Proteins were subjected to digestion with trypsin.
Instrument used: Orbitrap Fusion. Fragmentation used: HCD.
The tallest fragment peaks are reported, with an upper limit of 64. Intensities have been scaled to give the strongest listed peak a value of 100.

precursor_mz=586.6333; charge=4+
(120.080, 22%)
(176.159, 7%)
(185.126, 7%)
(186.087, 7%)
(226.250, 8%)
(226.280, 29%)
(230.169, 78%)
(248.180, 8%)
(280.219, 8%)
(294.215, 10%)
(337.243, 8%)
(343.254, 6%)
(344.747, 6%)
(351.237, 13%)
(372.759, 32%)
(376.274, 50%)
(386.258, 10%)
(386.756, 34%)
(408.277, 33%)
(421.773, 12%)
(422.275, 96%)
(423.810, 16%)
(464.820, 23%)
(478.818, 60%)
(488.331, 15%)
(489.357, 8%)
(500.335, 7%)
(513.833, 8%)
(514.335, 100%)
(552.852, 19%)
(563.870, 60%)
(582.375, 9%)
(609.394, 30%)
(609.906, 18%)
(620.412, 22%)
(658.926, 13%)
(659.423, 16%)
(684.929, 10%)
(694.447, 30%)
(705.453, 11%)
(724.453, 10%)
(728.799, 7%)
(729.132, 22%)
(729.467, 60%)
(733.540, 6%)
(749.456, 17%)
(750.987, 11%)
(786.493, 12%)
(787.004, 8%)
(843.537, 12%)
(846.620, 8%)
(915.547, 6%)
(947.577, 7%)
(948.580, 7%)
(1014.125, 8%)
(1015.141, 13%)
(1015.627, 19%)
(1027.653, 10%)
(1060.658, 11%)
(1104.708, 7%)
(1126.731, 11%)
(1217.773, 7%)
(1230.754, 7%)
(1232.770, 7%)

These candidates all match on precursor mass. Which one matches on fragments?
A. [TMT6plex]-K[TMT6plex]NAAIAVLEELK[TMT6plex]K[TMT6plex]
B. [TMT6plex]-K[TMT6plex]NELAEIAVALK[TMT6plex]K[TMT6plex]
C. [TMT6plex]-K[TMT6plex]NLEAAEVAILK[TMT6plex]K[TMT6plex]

A, which is [TMT6plex]-K[TMT6plex]NAAIAVLEELK[TMT6plex]K[TMT6plex]. For the b and y ions, the match counts are 25 for A, 7 for B and 7 for C.

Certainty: 99%
Ions assigned:
185.13,internal AI
186.09,internal NA
230.17,intact tag
294.22,b1^2
351.24,b2^2
376.27,y1
386.76,b3^2
422.28,b4^2
423.81,y3^2
478.82,b5^2
488.33,y4^2
514.34,b6^2
552.85,y5^2
563.87,b7^2
582.38,p-NH3^4
609.39,y6^2
620.41,b8^2
658.93,y7^2
659.42,y7^2 isotope
684.93,b9^2
694.45,y8^2
733.54,y2
749.46,b10^2
750.99,y9^2
843.54,b4
846.62,y3
1027.65,b6
1104.71,y5
1126.73,b7
1217.77,y6